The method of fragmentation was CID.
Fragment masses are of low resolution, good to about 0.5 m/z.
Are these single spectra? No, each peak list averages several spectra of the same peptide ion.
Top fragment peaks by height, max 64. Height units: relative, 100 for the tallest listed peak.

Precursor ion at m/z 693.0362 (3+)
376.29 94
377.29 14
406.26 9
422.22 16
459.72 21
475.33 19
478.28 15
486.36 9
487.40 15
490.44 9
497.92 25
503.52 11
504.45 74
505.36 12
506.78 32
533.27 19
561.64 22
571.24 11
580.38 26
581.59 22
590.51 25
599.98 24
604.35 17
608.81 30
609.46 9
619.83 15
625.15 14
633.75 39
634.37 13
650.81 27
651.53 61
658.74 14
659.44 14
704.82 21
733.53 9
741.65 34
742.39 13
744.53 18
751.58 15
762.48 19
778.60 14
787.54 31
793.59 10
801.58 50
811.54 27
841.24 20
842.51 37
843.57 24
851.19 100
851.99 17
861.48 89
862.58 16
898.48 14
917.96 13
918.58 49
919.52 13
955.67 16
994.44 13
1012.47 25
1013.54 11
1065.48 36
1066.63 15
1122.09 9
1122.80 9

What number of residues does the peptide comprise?
Length: 15 residues.

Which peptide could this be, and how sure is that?
(+229.16)-FLNASVGFGGSC(+57.02)FQK(+229.16)
Probability: 0.99
Alternatives: none close

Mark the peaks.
[(851.19, "y14++"), (376.29, "y1+"), (861.48, "b6+"), (504.45, "y2+"), (651.53, "y3+"), (918.58, "b7+"), (633.75, "b11++"), (1065.48, "b8+"), (506.78, "y7++"), (787.54, "b13++"), (608.81, "y9++"), (811.54, "y4+"), (580.38, "y8++"), (590.51, "b10++"), (1012.47, "y7+"), (459.72, "b7++"), (533.27, "b8++"), (762.48, "b5+"), (744.53, "b5-H2O+"), (604.35, "b3+"), (955.67, "y6+"), (862.58, "b6+ iso1"), (1066.63, "b8+ iso1"), (898.48, "y5+"), (919.52, "b7+ iso1"), (505.36, "y2+ iso1"), (1013.54, "y7+ iso1"), (486.36, "y2-H2O+"), (1122.80, "b9+"), (490.44, "b2+")]

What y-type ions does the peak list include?
y1, y2, y3, y4, y5, y6, y7, y8, y9 and y14.

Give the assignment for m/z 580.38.
The ion at m/z 580.38 is y8++, corresponding to the last 8 residues (FGGSCFQK), charge 2+.